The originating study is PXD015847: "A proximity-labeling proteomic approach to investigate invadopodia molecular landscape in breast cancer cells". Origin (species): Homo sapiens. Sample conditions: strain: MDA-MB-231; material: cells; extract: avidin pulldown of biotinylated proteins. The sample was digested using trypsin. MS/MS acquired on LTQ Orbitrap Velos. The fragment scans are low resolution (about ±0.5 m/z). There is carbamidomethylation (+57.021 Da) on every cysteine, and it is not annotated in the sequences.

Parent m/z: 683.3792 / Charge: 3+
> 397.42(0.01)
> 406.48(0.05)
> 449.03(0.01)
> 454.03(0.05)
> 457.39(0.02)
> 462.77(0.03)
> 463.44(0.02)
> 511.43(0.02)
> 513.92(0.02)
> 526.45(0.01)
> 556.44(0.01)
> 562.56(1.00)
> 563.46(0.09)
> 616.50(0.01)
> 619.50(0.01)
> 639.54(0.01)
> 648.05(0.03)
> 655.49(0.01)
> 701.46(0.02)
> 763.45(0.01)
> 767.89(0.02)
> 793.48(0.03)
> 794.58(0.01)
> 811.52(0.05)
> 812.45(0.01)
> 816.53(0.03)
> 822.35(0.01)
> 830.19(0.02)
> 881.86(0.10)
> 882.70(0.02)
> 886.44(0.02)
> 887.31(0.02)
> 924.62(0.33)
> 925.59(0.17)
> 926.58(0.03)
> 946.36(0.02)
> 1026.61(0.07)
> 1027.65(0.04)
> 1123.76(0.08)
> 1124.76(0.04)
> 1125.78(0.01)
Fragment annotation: no ion series assigned
Match: none found